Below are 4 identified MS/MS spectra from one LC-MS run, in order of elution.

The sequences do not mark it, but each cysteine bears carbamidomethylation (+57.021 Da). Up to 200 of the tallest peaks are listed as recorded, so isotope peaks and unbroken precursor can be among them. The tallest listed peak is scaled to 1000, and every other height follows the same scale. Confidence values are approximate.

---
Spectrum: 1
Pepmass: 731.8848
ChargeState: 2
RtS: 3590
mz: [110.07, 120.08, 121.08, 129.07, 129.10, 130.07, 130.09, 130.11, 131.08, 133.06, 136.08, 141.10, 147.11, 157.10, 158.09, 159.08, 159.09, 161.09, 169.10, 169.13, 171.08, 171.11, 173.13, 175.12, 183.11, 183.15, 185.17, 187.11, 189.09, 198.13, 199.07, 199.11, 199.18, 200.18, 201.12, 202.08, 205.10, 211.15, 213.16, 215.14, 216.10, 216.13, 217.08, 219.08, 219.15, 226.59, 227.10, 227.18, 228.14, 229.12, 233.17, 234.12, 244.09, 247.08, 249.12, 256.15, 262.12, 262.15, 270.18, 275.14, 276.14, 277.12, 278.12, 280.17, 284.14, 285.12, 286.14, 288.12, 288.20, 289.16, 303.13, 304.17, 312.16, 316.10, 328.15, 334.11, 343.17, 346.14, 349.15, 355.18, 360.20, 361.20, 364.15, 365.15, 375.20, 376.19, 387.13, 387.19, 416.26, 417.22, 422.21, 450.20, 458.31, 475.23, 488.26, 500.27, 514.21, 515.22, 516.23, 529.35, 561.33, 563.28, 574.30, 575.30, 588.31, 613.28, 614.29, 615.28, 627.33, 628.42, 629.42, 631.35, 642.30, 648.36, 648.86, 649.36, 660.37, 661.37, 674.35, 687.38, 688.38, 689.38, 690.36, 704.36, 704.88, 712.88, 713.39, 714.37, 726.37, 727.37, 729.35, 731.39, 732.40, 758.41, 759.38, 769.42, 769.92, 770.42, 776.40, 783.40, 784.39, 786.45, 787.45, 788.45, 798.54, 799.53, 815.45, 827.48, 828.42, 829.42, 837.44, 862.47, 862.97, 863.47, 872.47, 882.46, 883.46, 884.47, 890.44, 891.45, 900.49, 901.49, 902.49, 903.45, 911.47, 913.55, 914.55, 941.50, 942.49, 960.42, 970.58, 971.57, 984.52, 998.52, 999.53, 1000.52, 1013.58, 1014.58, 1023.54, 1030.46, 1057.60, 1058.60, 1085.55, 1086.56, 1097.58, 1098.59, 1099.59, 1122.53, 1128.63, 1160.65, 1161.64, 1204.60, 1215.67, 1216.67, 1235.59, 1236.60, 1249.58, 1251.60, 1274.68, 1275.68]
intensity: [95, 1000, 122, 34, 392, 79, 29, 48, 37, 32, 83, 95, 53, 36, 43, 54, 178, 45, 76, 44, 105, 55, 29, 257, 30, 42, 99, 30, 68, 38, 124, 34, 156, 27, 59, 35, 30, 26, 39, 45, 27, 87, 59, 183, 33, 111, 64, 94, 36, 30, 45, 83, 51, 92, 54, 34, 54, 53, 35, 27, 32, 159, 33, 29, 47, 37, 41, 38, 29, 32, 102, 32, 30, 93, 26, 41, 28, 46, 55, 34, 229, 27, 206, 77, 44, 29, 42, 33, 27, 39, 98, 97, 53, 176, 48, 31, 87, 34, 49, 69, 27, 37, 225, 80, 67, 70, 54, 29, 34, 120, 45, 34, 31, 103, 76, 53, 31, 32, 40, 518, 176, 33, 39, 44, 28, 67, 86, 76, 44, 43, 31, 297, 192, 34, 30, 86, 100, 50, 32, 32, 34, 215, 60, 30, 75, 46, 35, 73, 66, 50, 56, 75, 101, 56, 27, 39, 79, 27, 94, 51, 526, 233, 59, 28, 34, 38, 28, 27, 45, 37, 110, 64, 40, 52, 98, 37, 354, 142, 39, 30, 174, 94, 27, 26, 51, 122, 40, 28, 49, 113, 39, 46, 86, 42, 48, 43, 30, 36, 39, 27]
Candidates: {"TSNFLNVLVDANR": "secure"}
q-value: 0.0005; Taxon: Arabidopsis thaliana; Cleavage: one end was not made by the enzyme
Fragment annotation:
120.08: imm. F
121.08: imm. F isotope
158.09: y1-NH3+
161.09: a2+
171.08: b2-H2O+
175.12: y1+
185.17: VL-CO internal
189.09: b2+
202.08: SN internal
213.16: VL internal
228.14: LN internal
234.12: NF-CO internal
262.12: NF internal
275.14: a3+
285.12: b3-H2O+
286.14: VDA internal
289.16: y2+
303.13: b3+
349.15: SNF internal
360.20: y3+
375.20: NFL internal
422.21: a4+
450.20: b4+
475.23: y4+
563.28: b5+
574.30: y5+
575.30: y5+ isotope
687.38: y6+
688.38: y6+ isotope
769.42: y7-NH3+
770.42: y7-NH3+ isotope
776.40: b7+
786.45: y7+
787.45: y7+ isotope
788.45: y7+ 2nd isotope
883.46: y8-NH3+
884.47: y8-NH3+ isotope
900.49: y8+
901.49: y8+ isotope
902.49: y8+ 2nd isotope
1013.58: y9+
1014.58: y9+ isotope
1160.65: y10+
1161.64: y10+ isotope
1274.68: y11+
1275.68: y11+ isotope

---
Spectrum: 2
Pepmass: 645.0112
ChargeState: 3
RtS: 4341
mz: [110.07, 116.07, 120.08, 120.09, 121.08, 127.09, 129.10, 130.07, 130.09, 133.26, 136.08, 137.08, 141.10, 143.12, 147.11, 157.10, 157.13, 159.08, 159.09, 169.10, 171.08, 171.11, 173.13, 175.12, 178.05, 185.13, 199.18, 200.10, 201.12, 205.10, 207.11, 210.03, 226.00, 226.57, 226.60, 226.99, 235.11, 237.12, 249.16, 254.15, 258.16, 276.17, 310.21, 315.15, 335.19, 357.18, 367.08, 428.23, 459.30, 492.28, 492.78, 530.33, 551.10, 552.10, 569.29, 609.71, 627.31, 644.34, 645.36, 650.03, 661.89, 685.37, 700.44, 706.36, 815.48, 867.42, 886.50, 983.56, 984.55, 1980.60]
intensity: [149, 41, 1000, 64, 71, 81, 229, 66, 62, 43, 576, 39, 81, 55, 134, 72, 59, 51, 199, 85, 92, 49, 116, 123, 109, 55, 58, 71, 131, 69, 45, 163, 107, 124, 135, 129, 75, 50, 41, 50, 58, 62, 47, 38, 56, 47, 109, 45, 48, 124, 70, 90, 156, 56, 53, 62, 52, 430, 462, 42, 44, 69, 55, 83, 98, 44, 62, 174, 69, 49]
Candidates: {"WQIGTVYTPADAVAQALK picked at isotope +1": "secure"}
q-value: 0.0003
Fragment annotation:
129.10: y1-H2O+
130.09: y1-NH3+
136.08: imm. Y
137.08: imm. Y isotope
147.11: y1+
159.09: imm. W
315.15: b2+
428.23: b3+
459.30: y4+
492.28: y10++
492.78: y10++ isotope
530.33: y5+
685.37: b6+
700.44: y7+
886.50: y9+
983.56: y10+

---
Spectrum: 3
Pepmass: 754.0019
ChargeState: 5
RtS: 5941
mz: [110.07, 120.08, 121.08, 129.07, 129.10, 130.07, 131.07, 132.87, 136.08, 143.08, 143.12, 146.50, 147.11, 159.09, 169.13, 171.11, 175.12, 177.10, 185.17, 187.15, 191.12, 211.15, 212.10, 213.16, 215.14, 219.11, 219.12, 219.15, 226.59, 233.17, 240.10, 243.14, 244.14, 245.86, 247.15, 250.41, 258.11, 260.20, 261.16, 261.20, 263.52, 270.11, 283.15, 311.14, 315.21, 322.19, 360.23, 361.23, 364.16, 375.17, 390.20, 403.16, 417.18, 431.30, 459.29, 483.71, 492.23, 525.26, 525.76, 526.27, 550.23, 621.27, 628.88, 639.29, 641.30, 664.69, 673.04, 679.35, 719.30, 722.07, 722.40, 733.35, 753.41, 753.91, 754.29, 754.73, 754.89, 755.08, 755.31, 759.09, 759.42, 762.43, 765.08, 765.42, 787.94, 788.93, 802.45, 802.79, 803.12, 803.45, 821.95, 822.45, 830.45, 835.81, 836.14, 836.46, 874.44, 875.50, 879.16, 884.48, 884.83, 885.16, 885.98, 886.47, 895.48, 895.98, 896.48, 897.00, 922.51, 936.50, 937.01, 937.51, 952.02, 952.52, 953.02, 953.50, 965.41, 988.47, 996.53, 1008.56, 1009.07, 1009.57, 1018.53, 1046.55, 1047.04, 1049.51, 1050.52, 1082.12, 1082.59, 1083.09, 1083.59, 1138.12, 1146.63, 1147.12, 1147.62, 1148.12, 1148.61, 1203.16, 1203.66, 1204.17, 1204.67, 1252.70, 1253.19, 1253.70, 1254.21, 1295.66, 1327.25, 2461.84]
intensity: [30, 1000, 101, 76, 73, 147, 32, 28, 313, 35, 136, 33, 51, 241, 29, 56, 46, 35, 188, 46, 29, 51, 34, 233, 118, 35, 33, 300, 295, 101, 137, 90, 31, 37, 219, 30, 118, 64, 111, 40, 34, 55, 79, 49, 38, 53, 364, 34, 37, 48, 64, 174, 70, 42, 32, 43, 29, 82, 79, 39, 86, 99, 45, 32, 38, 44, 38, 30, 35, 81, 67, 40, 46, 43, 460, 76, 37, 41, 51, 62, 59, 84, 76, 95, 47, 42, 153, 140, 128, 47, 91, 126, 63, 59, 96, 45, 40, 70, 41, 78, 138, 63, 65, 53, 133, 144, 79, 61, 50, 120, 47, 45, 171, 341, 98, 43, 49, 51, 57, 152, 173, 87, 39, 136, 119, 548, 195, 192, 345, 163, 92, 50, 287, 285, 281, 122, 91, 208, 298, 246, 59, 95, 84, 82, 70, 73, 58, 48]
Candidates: {"EQYFASSSTLFVIEFILFHYVEIRRWQDIK picked at isotope +1": "probable"}
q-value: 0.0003
Fragment annotation:
110.07: imm. H
120.08: imm. F
121.08: imm. F isotope
129.10: y1-H2O+
136.08: imm. Y
147.11: y1+
159.09: imm. W
240.10: b2-H2O+
243.14: y4-H2O++
258.11: b2+
260.20: y2+
360.23: LFV internal
361.23: LFV internal isotope
390.20: IEF internal
403.16: b3-H2O+
550.23: b4-H2O+
621.27: b5-H2O+
639.29: b5+
802.45: y18+++
802.79: y18+++ isotope
803.12: y18+++ 2nd isotope
803.45: y18+++ 3rd isotope
821.95: y12++
884.48: y20+++
886.47: y13-H2O++
895.48: y13++
895.98: y13++ isotope
896.48: y13++ 2nd isotope
952.02: y14++
952.52: y14++ isotope
953.02: y14++ 2nd isotope
1008.56: y15++
1082.12: y16++
1138.12: y17-NH3++
1146.63: y17++
1147.12: y17++ isotope
1147.62: y17++ 2nd isotope
1148.12: y17++ 3rd isotope
1203.16: y18++
1203.66: y18++ isotope
1204.17: y18++ 2nd isotope
1204.67: y18++ 3rd isotope
1252.70: y19++
1253.19: y19++ isotope
1253.70: y19++ 2nd isotope
1254.21: y19++ 3rd isotope

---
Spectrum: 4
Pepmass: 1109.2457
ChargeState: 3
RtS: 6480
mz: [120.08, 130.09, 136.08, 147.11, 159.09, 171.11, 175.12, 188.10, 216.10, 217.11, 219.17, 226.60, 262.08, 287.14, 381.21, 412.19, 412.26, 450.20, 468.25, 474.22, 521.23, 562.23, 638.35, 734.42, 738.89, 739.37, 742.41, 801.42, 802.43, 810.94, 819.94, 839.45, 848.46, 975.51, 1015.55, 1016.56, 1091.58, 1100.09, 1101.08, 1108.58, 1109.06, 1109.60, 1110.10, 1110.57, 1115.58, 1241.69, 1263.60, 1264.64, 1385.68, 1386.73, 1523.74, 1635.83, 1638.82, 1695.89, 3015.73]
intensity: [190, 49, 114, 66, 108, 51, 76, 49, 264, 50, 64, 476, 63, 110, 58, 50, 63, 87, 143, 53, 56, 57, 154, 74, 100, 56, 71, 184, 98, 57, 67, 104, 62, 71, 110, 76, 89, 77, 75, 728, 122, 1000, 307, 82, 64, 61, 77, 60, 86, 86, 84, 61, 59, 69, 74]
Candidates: {"NTAYAGSAGSLAAAGLVVILSM[+15.9949]CLTIYGISSFK picked at isotope +3": "probable"}
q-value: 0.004; Taxon: Arabidopsis thaliana
Fragment annotation:
120.08: imm. F
130.09: y1-NH3+
136.08: imm. Y
147.11: y1+
171.11: GL internal
188.10: a2+
216.10: b2+
287.14: b3+
381.21: y3+
450.20: b4+
468.25: y4+
521.23: b5+
638.35: y6+
801.42: y7+
802.43: y7+ isotope
1015.55: y9+
1016.56: y9+ isotope
1263.60: b15+
1635.83: y14+

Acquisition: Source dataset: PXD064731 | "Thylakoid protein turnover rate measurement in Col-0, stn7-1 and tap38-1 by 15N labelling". Organism of origin: Arabidopsis thaliana. Recorded for this sample: strain: Col-0; genotype: wild type; treatment: 15N metabolic labelling. Digestion protease: trypsin. The instrument was Orbitrap Exploris 240, and the fragmentation method was HCD.